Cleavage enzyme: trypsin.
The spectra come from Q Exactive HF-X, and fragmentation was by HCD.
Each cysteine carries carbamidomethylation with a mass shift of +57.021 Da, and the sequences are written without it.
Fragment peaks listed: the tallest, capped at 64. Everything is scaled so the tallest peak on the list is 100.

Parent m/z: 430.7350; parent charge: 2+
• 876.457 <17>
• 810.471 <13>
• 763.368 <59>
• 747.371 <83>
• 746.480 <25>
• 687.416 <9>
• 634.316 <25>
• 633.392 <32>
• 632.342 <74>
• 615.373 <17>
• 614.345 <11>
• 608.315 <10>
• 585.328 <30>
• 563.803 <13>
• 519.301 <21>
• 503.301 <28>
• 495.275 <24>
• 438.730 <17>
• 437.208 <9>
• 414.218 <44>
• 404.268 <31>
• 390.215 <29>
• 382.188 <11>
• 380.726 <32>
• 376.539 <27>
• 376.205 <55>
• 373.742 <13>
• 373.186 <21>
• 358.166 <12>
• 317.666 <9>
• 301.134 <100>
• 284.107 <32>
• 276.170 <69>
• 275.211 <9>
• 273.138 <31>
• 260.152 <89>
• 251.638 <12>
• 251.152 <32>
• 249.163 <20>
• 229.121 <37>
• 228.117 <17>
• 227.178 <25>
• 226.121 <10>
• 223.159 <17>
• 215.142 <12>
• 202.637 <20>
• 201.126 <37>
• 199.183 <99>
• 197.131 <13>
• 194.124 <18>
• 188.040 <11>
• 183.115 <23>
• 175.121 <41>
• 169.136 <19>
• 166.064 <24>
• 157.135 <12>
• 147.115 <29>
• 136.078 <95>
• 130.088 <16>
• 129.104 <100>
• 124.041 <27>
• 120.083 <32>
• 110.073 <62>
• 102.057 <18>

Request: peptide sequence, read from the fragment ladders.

The 2+ precursor ion, m/z 430.7350, has neutral mass 859.455 Da.

Take water plus a proton (19.018) as the start and read the y series from the C-terminus:
y1 175.121: +156.103 = R
y2 276.170: +101.049 = T
y3 390.215: +114.045 = N
y4 503.301: +113.086 = L/I
y5 632.342: +129.041 = E
y6 747.371: +115.029 = D
Beyond the last y ion, up to the whole peptide (MH+): 113.09 = L/I

b ladder, read from the N-terminal end, beginning with a proton (1.007):
b2 229.121: +228.114 = possibly D + L/I, or E + V (order not shown)
b3 358.166: +129.045 = E

The peptide in the match is LDEINTR, at 859.440 Da by calculation. The steps do not tell L from I, so the letters chosen there are not shown by the ladders.

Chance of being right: 0.99
Ions assigned: 175.121 [y1+]; 276.170 [y2+]; 390.215 [y3+]; 503.301 [y4+]; 632.342 [y5+]; 747.371 [y6+]; 229.121 [b2+]; 358.166 [b3+]; 373.186 [y3-NH3+]; 201.126 [a2+]; 102.057 [Imm-E]
Probably mixed in: YHLIEDDKTR, charge 3, m/z 430.56; its peaks: 301.134 [b2+]; 404.268 [y3+]; 414.218 [b3+]; 763.368 [y6+]; 876.457 [y7+]